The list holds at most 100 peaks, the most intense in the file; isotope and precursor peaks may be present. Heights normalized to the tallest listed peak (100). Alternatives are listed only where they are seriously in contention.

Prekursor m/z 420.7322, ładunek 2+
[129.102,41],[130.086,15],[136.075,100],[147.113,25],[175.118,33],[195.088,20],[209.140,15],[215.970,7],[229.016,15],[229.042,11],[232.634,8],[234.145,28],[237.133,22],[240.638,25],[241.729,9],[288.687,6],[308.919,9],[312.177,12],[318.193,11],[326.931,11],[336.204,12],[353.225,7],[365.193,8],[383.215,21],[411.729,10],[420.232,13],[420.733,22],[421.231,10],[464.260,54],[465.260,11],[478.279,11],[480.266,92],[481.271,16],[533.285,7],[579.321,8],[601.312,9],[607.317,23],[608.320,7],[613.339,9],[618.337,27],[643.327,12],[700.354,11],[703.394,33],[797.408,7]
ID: HGIGLESK [firm]
PTMs: none | Molecular formula: C36H61N11O12 | Error: -0.3 ppm | Matched intensity: 31% | Cleavages seen: 7 of 7 | Precursor neutral mass: 839.450 Da | Stretches of unproven order: none
Identified fragments: 147.113 [y1], 234.145 [y2], 533.285 [y5], 703.394 [y7], 195.088 [b2], 365.193 [b4], 478.279 [b5], 607.317 [b6], 129.102 [y1-H2O], 130.086 [y1-NH3], 579.321 [a6], 411.729 [prec-H2O(2+)], 420.733 [prec(2+)], 421.231 [prec(2+) isotope], 608.320 [b6 isotope]
Probably mixed in: HVVQPGYPAHR (3+, m/z 420.89): 175.118 [y1], 237.133 [b2], 312.177 [y2], 336.204 [b3], 383.215 [y3], 464.260 [b4], 480.266 [y4], 618.337 [b6], 643.327 [y5], 700.354 [y6], 797.408 [y7]

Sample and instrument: The sample is from Homo sapiens. 1% sarkosyl extraction of frontal cortex, 100,000g pellet, trypsin or Lys-N digestion, stable isotope labelled standards, label-free LC-MS/MS on Orbitrap. Sample conditions: material: frontal cortex; clinical group: Alzheimer's disease. Protein digestion was performed with trypsin. Precursors were fragmented using HCD; instrument: Orbitrap Eclipse.